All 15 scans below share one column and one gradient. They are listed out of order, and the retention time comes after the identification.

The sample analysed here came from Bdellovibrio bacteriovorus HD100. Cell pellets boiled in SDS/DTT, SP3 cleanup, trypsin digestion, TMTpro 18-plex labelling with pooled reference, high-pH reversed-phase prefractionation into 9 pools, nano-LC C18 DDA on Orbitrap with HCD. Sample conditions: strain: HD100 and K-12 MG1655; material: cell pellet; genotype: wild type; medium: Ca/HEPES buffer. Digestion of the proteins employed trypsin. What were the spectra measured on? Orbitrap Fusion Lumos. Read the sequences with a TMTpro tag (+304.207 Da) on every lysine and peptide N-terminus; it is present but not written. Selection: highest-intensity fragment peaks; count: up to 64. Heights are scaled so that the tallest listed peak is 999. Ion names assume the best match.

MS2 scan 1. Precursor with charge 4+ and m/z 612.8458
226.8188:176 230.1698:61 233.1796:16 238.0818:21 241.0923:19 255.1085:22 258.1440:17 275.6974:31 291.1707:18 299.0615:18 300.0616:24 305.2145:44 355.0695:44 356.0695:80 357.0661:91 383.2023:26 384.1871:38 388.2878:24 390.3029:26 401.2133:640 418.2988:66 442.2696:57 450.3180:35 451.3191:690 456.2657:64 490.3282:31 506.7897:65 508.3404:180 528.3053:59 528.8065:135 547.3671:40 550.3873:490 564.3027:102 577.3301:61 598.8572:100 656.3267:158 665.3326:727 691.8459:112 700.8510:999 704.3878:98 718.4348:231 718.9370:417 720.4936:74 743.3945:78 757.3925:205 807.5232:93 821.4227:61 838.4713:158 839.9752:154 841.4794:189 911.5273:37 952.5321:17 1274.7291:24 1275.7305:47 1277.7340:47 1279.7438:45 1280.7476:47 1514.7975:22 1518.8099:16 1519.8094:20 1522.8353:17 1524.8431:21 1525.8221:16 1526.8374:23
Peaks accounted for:
m/z 451.3191: y1
m/z 550.3873: y2
m/z 275.6974: y2++
m/z 720.4936: y4
m/z 807.5232: y5
m/z 418.2988: b1
m/z 911.5273: b6
m/z 456.2657: b6++
m/z 506.7897: b7++
m/z 564.3027: b8++
m/z 665.3326: b10++
m/z 700.8510: b11++
m/z 757.3925: b12++
m/z 821.4227: b13++
m/z 656.3267: b10-H2O++
m/z 691.8459: b11-H2O++
m/z 390.3029: a1
m/z 258.1440: int(SGL)
m/z 305.2145: intact tag
Best candidate: IAVEGHTDSDAIQSGLVK
P(correct): 99%
Eluted at 63.1 min

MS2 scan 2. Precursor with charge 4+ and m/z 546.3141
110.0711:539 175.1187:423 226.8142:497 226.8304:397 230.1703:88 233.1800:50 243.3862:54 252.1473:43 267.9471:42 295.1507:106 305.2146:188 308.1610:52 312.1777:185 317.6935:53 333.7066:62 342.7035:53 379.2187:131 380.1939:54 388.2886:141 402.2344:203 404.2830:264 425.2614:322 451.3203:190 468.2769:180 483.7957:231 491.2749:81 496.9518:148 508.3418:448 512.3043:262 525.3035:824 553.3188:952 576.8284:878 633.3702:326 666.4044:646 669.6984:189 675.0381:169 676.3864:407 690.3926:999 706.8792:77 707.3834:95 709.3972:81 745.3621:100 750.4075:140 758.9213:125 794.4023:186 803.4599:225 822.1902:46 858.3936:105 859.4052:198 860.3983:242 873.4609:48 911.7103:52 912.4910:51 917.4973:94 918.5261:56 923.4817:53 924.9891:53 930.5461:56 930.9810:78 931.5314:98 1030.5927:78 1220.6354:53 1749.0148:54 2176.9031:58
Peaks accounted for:
m/z 175.1187: y1
m/z 312.1777: y2
m/z 425.2614: y3
m/z 553.3188: y4
m/z 666.4044: y5
m/z 333.7066: y5++
m/z 803.4599: y6
m/z 402.2344: y6++
m/z 917.4973: y7
m/z 1030.5927: y8
m/z 483.7957: b3++
m/z 512.3043: b4++
m/z 576.8284: b5++
m/z 633.3702: b6++
m/z 690.3926: b7++
m/z 758.9213: b8++
m/z 295.1507: y2-NH3
m/z 750.4075: b8-NH3++
m/z 110.0711: imm. H
m/z 305.2146: intact tag
Best candidate: NDKGELNHIQIHR
P(correct): 99%
Eluted at 44.0 min

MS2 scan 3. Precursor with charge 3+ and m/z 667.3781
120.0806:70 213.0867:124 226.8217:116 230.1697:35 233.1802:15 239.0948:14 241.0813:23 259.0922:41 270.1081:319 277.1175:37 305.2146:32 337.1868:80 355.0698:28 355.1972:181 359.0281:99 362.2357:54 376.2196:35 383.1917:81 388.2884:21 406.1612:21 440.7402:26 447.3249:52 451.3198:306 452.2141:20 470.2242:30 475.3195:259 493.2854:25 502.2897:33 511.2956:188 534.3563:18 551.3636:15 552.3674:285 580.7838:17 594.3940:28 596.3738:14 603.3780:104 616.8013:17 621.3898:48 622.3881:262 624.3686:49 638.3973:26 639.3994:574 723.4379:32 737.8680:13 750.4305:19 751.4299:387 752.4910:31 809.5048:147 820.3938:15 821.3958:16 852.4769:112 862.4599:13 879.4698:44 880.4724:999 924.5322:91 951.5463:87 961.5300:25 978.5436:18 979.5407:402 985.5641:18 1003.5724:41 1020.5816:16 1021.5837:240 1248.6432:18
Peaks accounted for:
m/z 451.3198: y1
m/z 552.3674: y2
m/z 639.3994: y3
m/z 809.5048: y5
m/z 924.5322: y6
m/z 1021.5837: y7
m/z 511.2956: y7++
m/z 362.2357: b1
m/z 475.3195: b2
m/z 622.3881: b3
m/z 751.4299: b4
m/z 880.4724: b5
m/z 979.5407: b6
m/z 1248.6432: b9
m/z 534.3563: y2-H2O
m/z 621.3898: y3-H2O
m/z 1003.5724: y7-H2O
m/z 502.2897: y7-H2O++
m/z 862.4599: b5-H2O
m/z 961.5300: b6-H2O
m/z 447.3249: a2
m/z 594.3940: a3
m/z 723.4379: a4
m/z 852.4769: a5
m/z 951.5463: a6
m/z 213.0867: int(PD)
m/z 241.0813: int(EE-H2O)
m/z 259.0922: int(EE)
m/z 270.1081: int(PDG)
m/z 277.1175: int(FE)
m/z 383.1917: int(PDGL)
m/z 406.1612: int(FEE)
m/z 470.2242: int(PDGLS)
m/z 120.0806: imm. F
m/z 305.2146: intact tag
Best candidate: GIFEEVPDGLSTK
P(correct): 99%
Eluted at 80.2 min

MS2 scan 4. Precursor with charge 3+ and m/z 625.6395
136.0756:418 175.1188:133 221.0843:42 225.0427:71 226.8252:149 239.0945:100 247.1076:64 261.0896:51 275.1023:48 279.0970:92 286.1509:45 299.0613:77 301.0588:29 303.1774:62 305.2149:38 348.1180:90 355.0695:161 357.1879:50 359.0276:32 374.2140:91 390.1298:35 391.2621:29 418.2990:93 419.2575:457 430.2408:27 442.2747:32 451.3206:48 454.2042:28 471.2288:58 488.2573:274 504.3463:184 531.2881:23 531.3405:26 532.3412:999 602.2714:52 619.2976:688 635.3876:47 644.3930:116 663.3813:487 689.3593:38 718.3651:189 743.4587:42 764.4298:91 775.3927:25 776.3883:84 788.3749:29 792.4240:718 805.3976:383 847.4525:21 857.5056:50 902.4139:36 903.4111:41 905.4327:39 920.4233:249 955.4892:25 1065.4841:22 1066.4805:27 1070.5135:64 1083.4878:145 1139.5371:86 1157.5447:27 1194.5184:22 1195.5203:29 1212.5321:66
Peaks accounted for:
m/z 175.1188: y1
m/z 303.1774: y2
m/z 374.2140: y3
m/z 488.2573: y4
m/z 619.2976: y5
m/z 718.3651: y6
m/z 805.3976: y7
m/z 920.4233: y8
m/z 1083.4878: y9
m/z 1212.5321: y10
m/z 419.2575: b1
m/z 532.3412: b2
m/z 663.3813: b3
m/z 792.4240: b4
m/z 955.4892: b5
m/z 1070.5135: b6
m/z 1157.5447: b7
m/z 286.1509: y2-NH3
m/z 357.1879: y3-NH3
m/z 471.2288: y4-NH3
m/z 602.2714: y5-NH3
m/z 788.3749: y7-NH3
m/z 902.4139: y8-H2O
m/z 1065.4841: y9-H2O
m/z 1194.5184: y10-H2O
m/z 775.3927: b4-NH3
m/z 1139.5371: b7-H2O
m/z 391.2621: a1
m/z 504.3463: a2
m/z 635.3876: a3
m/z 764.4298: a4
m/z 261.0896: int(ME)
m/z 279.0970: int(YD)
m/z 136.0756: imm. Y
m/z 305.2149: intact tag
m/z 903.4111: y8-H2O M+1
m/z 1066.4805: y9-H2O M+1
m/z 1195.5203: y10-H2O M+1
Best candidate: NLMEYDSVMNAQR
P(correct): 99%
Eluted at 66.5 min

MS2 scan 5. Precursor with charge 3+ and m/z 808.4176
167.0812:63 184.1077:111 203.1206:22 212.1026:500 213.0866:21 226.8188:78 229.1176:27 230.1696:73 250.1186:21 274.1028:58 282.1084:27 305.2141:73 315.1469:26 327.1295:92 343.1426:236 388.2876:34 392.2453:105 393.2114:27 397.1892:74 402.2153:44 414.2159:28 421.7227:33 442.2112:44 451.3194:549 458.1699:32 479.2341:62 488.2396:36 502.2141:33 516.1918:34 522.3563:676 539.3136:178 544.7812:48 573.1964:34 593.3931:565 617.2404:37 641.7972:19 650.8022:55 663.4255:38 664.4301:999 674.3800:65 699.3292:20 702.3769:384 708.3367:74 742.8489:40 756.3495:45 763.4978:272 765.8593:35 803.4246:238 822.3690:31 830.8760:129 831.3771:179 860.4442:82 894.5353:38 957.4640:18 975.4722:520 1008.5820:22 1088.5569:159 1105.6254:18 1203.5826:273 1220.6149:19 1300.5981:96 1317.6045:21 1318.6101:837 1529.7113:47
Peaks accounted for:
m/z 451.3194: y1
m/z 522.3563: y2
m/z 593.3931: y3
m/z 664.4301: y4
m/z 763.4978: y5
m/z 894.5353: y6
m/z 1008.5820: y7
m/z 1105.6254: y8
m/z 392.2453: b1
m/z 539.3136: b2
m/z 702.3769: b3
m/z 803.4246: b4
m/z 860.4442: b5
m/z 975.4722: b6
m/z 1088.5569: b7
m/z 1203.5826: b8
m/z 1318.6101: b9
m/z 1529.7113: b11
m/z 957.4640: b6-H2O
m/z 1300.5981: b9-H2O
m/z 674.3800: a3
m/z 184.1077: int(PN-CO)
m/z 212.1026: int(PN)
m/z 213.0866: int(DP)
m/z 229.1176: int(DL)
m/z 274.1028: int(TGD)
m/z 327.1295: int(DPN)
m/z 343.1426: int(PNM)
m/z 442.2112: int(PNMV)
m/z 458.1699: int(DPNM)
m/z 305.2141: intact tag
Best candidate: SFYTGDLDDPNMVAAAK
P(correct): 99%
Eluted at 74.7 min

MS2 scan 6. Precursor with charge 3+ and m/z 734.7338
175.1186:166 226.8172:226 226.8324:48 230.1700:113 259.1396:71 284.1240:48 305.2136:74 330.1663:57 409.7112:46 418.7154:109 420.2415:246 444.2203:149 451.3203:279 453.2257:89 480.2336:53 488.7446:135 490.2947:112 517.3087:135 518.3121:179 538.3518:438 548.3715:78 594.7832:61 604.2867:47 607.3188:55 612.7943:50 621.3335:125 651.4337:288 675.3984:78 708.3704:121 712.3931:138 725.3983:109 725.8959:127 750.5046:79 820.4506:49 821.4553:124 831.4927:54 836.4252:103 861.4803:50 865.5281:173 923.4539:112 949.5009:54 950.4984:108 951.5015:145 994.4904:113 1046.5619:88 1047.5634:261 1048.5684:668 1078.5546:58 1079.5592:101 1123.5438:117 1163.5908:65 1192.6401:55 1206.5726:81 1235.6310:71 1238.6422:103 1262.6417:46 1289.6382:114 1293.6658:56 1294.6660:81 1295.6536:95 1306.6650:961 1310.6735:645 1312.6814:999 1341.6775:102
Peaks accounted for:
m/z 451.3203: y1
m/z 538.3518: y2
m/z 651.4337: y3
m/z 750.5046: y4
m/z 865.5281: y5
m/z 490.2947: b2
m/z 621.3335: b3
m/z 836.4252: b5
m/z 923.4539: b6
m/z 994.4904: b7
m/z 1123.5438: b8
m/z 725.8959: y11-NH3++
m/z 1206.5726: b9-H2O
m/z 330.1663: int(TID)
m/z 305.2136: intact tag
Best candidate: GQMNTSAETIDVLSK
P(correct): 99%
Probable co-eluting peptide: DWTIEQITR [z=2] - y1 175.1186, y4 517.3087, b4 820.4506, b5 949.5009, y8 1046.5619
Eluted at 69.7 min

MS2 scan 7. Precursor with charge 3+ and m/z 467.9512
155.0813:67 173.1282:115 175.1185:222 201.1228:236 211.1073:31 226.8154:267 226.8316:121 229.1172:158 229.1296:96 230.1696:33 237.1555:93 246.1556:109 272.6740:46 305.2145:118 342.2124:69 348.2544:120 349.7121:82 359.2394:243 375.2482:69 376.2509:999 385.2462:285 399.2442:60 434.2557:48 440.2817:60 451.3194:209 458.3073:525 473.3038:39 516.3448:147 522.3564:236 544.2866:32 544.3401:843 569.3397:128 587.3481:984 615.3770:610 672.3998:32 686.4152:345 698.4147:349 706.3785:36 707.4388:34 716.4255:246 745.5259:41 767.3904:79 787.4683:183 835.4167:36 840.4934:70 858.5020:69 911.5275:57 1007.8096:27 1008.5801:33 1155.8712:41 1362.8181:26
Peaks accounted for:
m/z 175.1185: y1
m/z 246.1556: y2
m/z 359.2394: y3
m/z 458.3073: y4
m/z 587.3481: y5
m/z 686.4152: y6
m/z 787.4683: y7
m/z 858.5020: y8
m/z 376.2509: b1
m/z 473.3038: b2
m/z 544.3401: b3
m/z 615.3770: b4
m/z 716.4255: b5
m/z 229.1296: y2-NH3
m/z 342.2124: y3-NH3
m/z 569.3397: y5-H2O
m/z 840.4934: y8-H2O
m/z 911.5275: y9-H2O
m/z 1008.5801: y10-H2O
m/z 698.4147: b5-H2O
m/z 348.2544: a1
m/z 516.3448: a3
m/z 173.1282: int(TV-CO)
m/z 201.1228: int(TV)
m/z 211.1073: int(VE-H2O)
m/z 229.1172: int(VE)
m/z 305.2145: intact tag
Best candidate: APAATVEVLAR
P(correct): 99%
Eluted at 62.2 min

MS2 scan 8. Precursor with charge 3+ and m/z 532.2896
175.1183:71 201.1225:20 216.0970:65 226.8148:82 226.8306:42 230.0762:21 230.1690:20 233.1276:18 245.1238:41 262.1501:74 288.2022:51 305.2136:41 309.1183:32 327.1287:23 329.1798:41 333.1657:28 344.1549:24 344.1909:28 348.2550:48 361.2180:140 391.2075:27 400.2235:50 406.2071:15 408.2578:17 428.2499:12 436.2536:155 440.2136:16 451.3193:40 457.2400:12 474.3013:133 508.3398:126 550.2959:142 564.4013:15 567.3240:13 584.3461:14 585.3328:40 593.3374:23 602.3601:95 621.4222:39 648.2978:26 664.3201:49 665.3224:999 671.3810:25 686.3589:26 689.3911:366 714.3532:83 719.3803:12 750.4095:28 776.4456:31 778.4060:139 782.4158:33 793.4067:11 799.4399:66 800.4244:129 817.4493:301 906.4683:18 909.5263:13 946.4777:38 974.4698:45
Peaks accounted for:
m/z 175.1183: y1
m/z 262.1501: y2
m/z 361.2180: y3
m/z 474.3013: y4
m/z 602.3601: y5
m/z 689.3911: y6
m/z 817.4493: y7
m/z 436.2536: b1
m/z 550.2959: b2
m/z 665.3224: b3
m/z 778.4060: b4
m/z 906.4683: b5
m/z 245.1238: y2-NH3
m/z 344.1909: y3-NH3
m/z 584.3461: y5-H2O
m/z 585.3328: y5-NH3
m/z 671.3810: y6-H2O
m/z 799.4399: y7-H2O
m/z 800.4244: y7-NH3
m/z 400.2235: y7-H2O++
m/z 648.2978: b3-NH3
m/z 408.2578: a1
m/z 750.4095: a4
m/z 216.0970: int(QS)
m/z 230.0762: int(ND)
m/z 329.1798: int(IQS)
m/z 344.1549: int(QSQ)
m/z 428.2499: int(SQIV)
m/z 457.2400: int(IQSQ)
m/z 305.2136: intact tag
Best candidate: MNDIQSQIVSR
P(correct): 99%
Eluted at 57.2 min

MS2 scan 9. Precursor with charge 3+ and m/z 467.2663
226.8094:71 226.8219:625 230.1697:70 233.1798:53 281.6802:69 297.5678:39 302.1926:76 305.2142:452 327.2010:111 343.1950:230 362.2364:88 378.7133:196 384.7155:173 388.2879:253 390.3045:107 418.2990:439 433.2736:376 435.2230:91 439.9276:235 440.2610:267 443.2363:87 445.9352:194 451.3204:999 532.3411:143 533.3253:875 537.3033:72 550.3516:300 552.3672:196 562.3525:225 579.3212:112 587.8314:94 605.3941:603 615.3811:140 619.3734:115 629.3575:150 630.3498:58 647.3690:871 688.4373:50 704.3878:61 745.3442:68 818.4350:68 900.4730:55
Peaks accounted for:
m/z 451.3204: y1
m/z 362.2364: b1
m/z 433.2736: b2
m/z 532.3411: b3
m/z 647.3690: b4
m/z 704.3878: b5
m/z 818.4350: b6
m/z 629.3575: b4-H2O
m/z 619.3734: a4
m/z 305.2142: intact tag
Best candidate: GAVDGNMK
P(correct): 99%
Eluted at 43.5 min

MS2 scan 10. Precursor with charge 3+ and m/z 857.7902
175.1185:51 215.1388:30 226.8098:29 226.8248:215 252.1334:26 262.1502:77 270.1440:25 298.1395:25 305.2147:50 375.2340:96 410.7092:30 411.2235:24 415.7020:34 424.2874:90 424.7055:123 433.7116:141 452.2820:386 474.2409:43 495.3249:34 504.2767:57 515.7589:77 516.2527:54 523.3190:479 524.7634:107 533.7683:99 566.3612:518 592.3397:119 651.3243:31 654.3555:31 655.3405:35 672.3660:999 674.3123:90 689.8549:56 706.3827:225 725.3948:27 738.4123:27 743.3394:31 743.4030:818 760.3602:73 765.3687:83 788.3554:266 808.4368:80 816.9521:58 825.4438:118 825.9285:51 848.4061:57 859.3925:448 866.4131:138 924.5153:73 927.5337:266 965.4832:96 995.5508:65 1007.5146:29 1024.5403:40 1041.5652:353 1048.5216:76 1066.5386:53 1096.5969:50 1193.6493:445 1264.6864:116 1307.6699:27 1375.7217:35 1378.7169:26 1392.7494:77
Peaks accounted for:
m/z 175.1185: y1
m/z 738.4123: y6
m/z 825.4438: y7
m/z 924.5153: y8
m/z 995.5508: y9
m/z 1096.5969: y10
m/z 1193.6493: y11
m/z 1264.6864: y12
m/z 1392.7494: y13
m/z 651.3243: b4
m/z 765.3687: b5
m/z 866.4131: b6
m/z 965.4832: b7
m/z 1066.5386: b8
m/z 1307.6699: b10
m/z 1378.7169: b11
m/z 1375.7217: y13-NH3
m/z 1024.5403: y20-NH3++
m/z 848.4061: b6-H2O
m/z 1048.5216: b8-H2O
m/z 305.2147: intact tag
Best candidate: DSGSNTVTLQAPTAVSTSYVLR
P(correct): 99%
Eluted at 71.2 min

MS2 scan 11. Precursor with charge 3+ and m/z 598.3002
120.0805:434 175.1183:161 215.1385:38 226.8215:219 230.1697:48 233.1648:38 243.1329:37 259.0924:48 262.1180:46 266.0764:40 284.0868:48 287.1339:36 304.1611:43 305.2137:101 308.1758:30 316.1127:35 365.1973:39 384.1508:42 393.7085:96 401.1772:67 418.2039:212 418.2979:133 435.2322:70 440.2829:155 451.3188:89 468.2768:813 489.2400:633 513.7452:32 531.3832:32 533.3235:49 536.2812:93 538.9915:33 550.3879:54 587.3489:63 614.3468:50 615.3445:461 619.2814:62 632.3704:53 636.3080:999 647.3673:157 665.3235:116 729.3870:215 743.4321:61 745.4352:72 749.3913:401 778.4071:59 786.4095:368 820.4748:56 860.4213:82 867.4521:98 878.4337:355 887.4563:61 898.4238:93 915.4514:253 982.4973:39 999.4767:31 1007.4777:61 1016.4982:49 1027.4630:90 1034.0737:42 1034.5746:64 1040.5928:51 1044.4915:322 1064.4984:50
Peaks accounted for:
m/z 175.1183: y1
m/z 304.1611: y2
m/z 418.2039: y3
m/z 489.2400: y4
m/z 636.3080: y5
m/z 749.3913: y6
m/z 878.4337: y7
m/z 1007.4777: y8
m/z 1064.4984: y9
m/z 468.2768: b1
m/z 615.3445: b2
m/z 729.3870: b3
m/z 786.4095: b4
m/z 915.4514: b5
m/z 1044.4915: b6
m/z 287.1339: y2-NH3
m/z 401.1772: y3-NH3
m/z 619.2814: y5-NH3
m/z 860.4213: y7-H2O
m/z 898.4238: b5-NH3
m/z 1027.4630: b6-NH3
m/z 440.2829: a1
m/z 587.3489: a2
m/z 887.4563: a5
m/z 1016.4982: a6
m/z 215.1385: int(EL-CO)
m/z 243.1329: int(EL)
m/z 259.0924: int(EE)
m/z 262.1180: int(FN)
m/z 316.1127: int(GEE)
m/z 120.0805: imm. F
m/z 305.2137: intact tag
Best candidate: YFNGEELFANER
P(correct): 99%
Eluted at 74.3 min

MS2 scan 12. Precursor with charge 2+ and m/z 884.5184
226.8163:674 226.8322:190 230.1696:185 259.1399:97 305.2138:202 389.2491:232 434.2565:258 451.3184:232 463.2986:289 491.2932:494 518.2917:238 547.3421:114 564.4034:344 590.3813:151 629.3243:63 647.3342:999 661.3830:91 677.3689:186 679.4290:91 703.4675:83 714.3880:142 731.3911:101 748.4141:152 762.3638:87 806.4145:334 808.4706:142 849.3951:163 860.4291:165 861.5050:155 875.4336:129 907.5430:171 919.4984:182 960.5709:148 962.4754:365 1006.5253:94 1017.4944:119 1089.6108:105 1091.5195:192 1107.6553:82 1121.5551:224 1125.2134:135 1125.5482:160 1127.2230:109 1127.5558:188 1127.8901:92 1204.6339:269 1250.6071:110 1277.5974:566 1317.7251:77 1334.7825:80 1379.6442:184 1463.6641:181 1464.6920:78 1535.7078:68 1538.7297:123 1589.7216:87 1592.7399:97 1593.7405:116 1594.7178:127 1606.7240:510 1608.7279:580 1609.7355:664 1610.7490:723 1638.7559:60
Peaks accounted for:
m/z 451.3184: y1
m/z 564.4034: y2
m/z 679.4290: y3
m/z 808.4706: y4
m/z 907.5430: y5
m/z 1107.6553: y7
m/z 1334.7825: y9
m/z 434.2565: b1
m/z 547.3421: b2
m/z 661.3830: b3
m/z 748.4141: b4
m/z 861.5050: b5
m/z 960.5709: b6
m/z 1089.6108: b7
m/z 1204.6339: b8
m/z 1317.7251: b9
m/z 731.3911: b4-NH3
m/z 305.2138: intact tag
Best candidate: ELNSIVEDLK
P(correct): 99%
Eluted at 83.5 min

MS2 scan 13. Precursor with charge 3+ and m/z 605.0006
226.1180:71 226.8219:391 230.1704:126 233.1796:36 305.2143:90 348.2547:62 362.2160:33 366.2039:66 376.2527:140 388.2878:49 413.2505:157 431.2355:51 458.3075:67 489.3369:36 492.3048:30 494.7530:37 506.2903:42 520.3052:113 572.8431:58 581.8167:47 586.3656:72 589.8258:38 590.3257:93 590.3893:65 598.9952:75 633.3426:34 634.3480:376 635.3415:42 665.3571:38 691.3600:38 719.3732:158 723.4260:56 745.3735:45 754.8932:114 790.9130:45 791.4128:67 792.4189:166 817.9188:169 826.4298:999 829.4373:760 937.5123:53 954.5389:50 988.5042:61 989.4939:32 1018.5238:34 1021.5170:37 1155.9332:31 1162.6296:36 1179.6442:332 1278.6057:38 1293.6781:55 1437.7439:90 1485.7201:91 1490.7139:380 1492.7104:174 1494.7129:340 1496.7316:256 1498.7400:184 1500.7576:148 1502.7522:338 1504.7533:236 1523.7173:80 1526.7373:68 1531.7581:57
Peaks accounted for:
m/z 413.2505: y4++
m/z 954.5389: y5
m/z 1179.6442: y7
m/z 590.3257: y7++
m/z 1293.6781: y8
m/z 1437.7439: y10
m/z 719.3732: y10++
m/z 376.2527: b1
m/z 520.3052: b3
m/z 634.3480: b4
m/z 988.5042: b7
m/z 590.3893: y2-NH3
m/z 937.5123: y5-NH3
m/z 1162.6296: y7-NH3
m/z 581.8167: y7-NH3++
m/z 348.2547: a1
m/z 492.3048: a3
m/z 598.9952: parent-H2O+++
m/z 305.2143: intact tag
Best candidate: AGSNPQESMKR
P(correct): 99%
Eluted at 34.7 min

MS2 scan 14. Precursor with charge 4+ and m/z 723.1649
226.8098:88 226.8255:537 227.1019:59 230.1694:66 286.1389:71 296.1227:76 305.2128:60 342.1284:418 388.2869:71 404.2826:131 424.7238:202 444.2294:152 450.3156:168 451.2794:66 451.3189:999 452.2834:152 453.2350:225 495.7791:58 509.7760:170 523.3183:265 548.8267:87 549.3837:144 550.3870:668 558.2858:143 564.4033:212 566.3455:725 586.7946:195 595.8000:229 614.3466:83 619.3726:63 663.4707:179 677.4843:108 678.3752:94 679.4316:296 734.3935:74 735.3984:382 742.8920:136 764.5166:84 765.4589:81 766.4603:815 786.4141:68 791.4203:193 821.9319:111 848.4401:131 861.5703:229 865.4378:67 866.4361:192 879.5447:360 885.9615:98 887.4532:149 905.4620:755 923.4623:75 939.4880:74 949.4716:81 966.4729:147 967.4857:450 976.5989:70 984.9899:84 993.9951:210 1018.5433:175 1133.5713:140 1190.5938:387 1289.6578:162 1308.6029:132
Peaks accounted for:
m/z 451.3189: y1
m/z 564.4033: y2
m/z 677.4843: y3
m/z 548.8267: b4++
m/z 614.3466: b5++
m/z 678.3752: b6++
m/z 742.8920: b7++
m/z 786.4141: b8++
m/z 821.9319: b9++
m/z 885.9615: b10++
m/z 993.9951: b12++
m/z 984.9899: b12-H2O++
m/z 305.2128: intact tag
Best candidate: EKTEMQESAQSEILILK
P(correct): 99%
Probable co-eluting peptide: VGGTGDGGIDGVISLDK [z=3] - y2 566.3455, b4 619.3726, y3 679.4316, y4 766.4603, b6 791.4203, b7 848.4401, y5 879.5447, b8 905.4620, b9 1018.5433, b10 1133.5713, b11 1190.5938, b12 1289.6578
Eluted at 75.7 min

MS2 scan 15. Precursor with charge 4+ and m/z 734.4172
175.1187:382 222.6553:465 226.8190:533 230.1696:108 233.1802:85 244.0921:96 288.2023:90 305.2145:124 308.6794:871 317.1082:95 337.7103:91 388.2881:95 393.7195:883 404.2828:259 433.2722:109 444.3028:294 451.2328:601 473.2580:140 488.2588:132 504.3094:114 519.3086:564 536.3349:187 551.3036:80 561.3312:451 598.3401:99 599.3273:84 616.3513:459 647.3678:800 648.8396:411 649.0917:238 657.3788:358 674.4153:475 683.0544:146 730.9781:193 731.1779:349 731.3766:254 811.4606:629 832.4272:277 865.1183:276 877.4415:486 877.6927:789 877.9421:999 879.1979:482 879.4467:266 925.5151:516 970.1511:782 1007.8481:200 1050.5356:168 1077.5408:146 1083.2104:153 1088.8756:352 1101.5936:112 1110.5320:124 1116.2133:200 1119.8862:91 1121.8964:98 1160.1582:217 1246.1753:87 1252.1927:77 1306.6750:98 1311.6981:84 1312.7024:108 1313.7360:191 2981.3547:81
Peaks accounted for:
m/z 175.1187: y1
m/z 444.3028: y3
m/z 222.6553: y3++
m/z 616.3513: y5
m/z 308.6794: y5++
m/z 731.3766: y6
m/z 832.4272: y7
m/z 473.2580: y8++
m/z 1101.5936: y10
m/z 551.3036: y10++
m/z 657.3788: y12++
m/z 683.0544: y16+++
m/z 433.2722: b2
m/z 504.3094: b3
m/z 561.3312: b4
m/z 674.4153: b5
m/z 811.4606: b11++
m/z 1160.1582: b18++
m/z 1246.1753: b20++
m/z 598.3401: y5-H2O
m/z 599.3273: y5-NH3
m/z 305.2145: intact tag
Best candidate: GAAGIVDEKGDLVGVITDGDIRR
P(correct): 99%
Eluted at 78.0 min